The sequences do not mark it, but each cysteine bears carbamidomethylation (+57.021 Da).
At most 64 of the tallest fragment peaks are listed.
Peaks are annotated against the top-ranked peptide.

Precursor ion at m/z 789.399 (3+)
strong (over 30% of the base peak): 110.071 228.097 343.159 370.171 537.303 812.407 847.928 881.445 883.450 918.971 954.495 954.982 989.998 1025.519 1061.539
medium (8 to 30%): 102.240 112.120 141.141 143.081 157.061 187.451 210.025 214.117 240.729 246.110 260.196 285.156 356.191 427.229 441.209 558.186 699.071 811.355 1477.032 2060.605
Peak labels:
H immonium	110.071
internal AA	143.081
b2-H2O+	157.061
internal AAA	214.117
b3-H2O+	228.097
b3+	246.110
internal AAAA	285.156
internal N(deam)GGL	343.159
b5-H2O+	370.171
b6-H2O+	441.209
y5+	537.303
y15++	812.407
y16++	847.928
y8+	881.445
y17++	883.450
y18++	918.971
y19++	954.495
y20++	989.998
y21++	1025.519
Best match: SSAAAAAAAAAGQIHHVTQN(deam)GGLYK - highly likely
Cleavages seen: 10 of 24 | Protein: Serine palmitoyltransferase 2 (SPTLC2, O15270) | Measured neutral mass: 2365.175 Da

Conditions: The biological source of the sample is Homo sapiens. Experimental condition: material: cultured cells; method: SILAC triplex (light, medium, heavy), Q Exactive HCD DDA; mixed cell types: embryonic stem cells, embryonic stem cell-derived MSC, bone marrow-derived MSC; extract: cytosolic protein fraction; fraction: 8. Digestion: trypsin. How were the ions fragmented? By HCD.